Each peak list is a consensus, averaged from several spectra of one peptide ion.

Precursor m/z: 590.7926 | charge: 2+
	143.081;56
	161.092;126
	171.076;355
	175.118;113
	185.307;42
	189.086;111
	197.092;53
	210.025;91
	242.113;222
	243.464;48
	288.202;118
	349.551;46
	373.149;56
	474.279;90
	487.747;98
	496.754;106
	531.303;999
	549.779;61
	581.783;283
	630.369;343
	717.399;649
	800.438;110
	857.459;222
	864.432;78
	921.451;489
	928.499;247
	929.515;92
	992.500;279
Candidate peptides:
1) STAGM(ox)SVGWIR (confidence 0.99)
Share of listed intensity explained: 92%
Bond coverage: 9 of 10
Stretches of unproven order: S1-T2
Peaks accounted for:
	143.081;56 "unassigned"
	161.092;126 "a2"
	171.076;355 "b2-H2O"
	175.118;113 "y1"
	185.307;42 "unassigned"
	189.086;111 "b2"
	197.092;53 "unassigned"
	210.025;91 "unassigned"
	242.113;222 "b3-H2O"
	243.464;48 "unassigned"
	288.202;118 "y2"
	349.551;46 "unassigned"
	373.149;56 "unassigned"
	474.279;90 "y3"
	487.747;98 "y9-H2O(2+)"
	496.754;106 "y9(2+)"
	531.303;999 "y4"
	549.779;61 "unassigned"
	581.783;283 "parent-H2O(2+)"
	630.369;343 "y5"
	717.399;649 "y6"
	800.438;110 "y7-CH4SO"
	857.459;222 "y8-CH4SO"
	864.432;78 "y7"
	921.451;489 "y8"
	928.499;247 "y9-CH4SO"
	929.515;92 "y9-CH4SO M+1"
	992.500;279 "y9"

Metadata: Method used for fragmentation: HCD.